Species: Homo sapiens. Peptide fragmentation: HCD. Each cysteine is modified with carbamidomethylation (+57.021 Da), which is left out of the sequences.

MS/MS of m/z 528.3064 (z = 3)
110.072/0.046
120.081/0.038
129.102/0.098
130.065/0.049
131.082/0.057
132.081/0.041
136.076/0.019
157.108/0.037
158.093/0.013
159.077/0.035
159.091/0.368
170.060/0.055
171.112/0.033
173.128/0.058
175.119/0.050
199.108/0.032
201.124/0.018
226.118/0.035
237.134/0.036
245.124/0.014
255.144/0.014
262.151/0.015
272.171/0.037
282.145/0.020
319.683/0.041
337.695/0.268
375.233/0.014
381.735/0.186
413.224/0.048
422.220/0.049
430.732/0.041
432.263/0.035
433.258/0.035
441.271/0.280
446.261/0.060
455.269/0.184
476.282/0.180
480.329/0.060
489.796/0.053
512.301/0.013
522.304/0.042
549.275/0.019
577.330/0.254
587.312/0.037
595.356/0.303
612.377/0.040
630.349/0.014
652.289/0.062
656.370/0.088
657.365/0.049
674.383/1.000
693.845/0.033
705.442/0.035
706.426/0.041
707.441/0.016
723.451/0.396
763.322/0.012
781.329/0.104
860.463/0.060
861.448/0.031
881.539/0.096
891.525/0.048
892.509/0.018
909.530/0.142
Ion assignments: {"175.119": "y1 +R", "262.151": "y2 +S", "375.233": "y3 +L", "476.282": "y4 +T", "577.330": "y5 +T", "674.383": "y6 +P", "337.695": "y6^2", "860.463": "y7 +W", "430.732": "y7^2", "480.329": "b4", "595.356": "b5 +D", "723.451": "b6 +K", "909.530": "b7 +W", "455.269": "b7^2", "157.108": "y1-18", "158.093": "y1-17", "245.124": "y2-17", "656.370": "y6-18", "422.220": "y7-17^2", "237.134": "b2-17", "705.442": "b6-18", "706.426": "b6-17", "891.525": "b7-18", "892.509": "b7-17", "446.261": "b7-18^2", "881.539": "a7", "522.304": "p-18^3", "171.112": "int(PT-28)", "173.128": "int(LS-28)", "199.108": "int(PT)", "201.124": "int(LS)", "159.091": "immonium W"}
What it could be:
1. RPLLDKWPTTLSR (secure)
Mods: none; Molecular formula: C72H119N21O19; Cleavages seen: 9 of 12; Protein match: Progranulin (GRN, P28799); Location: 43-55; Organism: Homo sapiens; Precursor neutral mass: 1581.897 Da; Residues the ladder does not order: R1-L4